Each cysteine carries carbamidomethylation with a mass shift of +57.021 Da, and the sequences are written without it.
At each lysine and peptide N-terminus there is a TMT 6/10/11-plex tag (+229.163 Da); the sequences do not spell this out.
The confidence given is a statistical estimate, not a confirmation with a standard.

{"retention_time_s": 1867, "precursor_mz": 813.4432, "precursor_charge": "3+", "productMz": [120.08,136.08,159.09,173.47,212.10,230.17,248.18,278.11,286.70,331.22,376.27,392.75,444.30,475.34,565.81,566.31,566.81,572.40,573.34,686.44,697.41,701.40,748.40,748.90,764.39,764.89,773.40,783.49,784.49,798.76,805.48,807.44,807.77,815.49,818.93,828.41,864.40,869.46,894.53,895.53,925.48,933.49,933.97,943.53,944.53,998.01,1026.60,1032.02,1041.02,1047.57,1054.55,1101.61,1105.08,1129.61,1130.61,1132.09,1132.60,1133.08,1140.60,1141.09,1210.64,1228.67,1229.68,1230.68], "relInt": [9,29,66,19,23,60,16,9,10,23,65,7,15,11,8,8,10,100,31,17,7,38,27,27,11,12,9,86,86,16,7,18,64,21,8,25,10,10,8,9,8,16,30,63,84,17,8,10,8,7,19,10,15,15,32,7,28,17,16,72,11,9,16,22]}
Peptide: no reliable match

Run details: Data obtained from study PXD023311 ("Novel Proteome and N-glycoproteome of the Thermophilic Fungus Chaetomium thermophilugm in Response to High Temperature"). The material is from Thermochaetoides thermophila. Recorded for this sample: strain: CGMCC 3.17990; material: mycelium; medium: CCM medium; time: 3 days growth; temperature: 30, 50 and 55 °C mixed in one TMT set; fraction: 10. The peptides come from proteins digested with trypsin. Mass spectrometer: Q Exactive Plus. Fragmentation method: HCD.